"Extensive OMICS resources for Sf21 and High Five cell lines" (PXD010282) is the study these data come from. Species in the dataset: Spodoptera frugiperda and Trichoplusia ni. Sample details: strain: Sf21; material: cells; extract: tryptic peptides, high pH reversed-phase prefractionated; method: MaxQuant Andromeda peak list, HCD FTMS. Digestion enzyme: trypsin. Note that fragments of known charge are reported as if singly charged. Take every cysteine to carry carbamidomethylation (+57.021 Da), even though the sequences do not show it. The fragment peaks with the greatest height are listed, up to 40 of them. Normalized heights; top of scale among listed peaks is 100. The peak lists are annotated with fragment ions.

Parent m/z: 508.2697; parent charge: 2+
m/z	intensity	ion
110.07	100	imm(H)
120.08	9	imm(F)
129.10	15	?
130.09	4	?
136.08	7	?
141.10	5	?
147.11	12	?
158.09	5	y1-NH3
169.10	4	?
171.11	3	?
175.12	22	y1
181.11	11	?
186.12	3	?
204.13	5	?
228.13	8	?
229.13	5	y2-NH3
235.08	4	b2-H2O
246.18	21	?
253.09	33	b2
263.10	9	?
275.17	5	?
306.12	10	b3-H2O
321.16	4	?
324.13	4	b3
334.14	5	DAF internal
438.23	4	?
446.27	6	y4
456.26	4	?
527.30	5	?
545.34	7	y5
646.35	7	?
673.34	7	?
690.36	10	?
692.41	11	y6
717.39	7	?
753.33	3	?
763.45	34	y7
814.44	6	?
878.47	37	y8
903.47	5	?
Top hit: HDAFVSLAR [0.99]
Modified residues: none | Formula: C45H70N14O13 | Theoretical neutral mass: 1014.5247 Da | Intensity explained: 62% | Cleavages seen: 6 of 8 | Protein: Endoplasmic reticulum resident protein 29 (LOC118275131, A0A2H1WVK2)